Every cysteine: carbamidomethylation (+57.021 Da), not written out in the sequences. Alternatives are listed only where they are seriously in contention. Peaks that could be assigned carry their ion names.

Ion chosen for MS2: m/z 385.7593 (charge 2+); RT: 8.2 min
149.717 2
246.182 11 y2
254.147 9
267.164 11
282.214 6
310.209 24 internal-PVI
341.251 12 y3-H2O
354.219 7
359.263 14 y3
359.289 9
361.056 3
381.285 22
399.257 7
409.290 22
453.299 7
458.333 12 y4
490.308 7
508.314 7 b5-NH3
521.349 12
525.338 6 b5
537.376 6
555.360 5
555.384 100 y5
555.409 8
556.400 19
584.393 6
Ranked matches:
1) SKPVIVK, 0.99
Modified residues: none
Molecular formula: C36H67N9O9
Precursor error: -2.8 ppm
Bond coverage: 4 of 6
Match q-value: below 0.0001
Protein: DUF2480 family protein (SAMN05444388_101768, A0A1M5HAC3)
Location: 120-126
Neutral mass: 769.504 Da
Stretches of unproven order: S1-K2, V6-K7

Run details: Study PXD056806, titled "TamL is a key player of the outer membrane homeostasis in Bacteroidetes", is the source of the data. The specimen is from Flavobacterium johnsoniae. Sample details: medium: CYE medium. Enzymatic digestion was performed using trypsin. Instrument for these spectra: timsTOF Pro.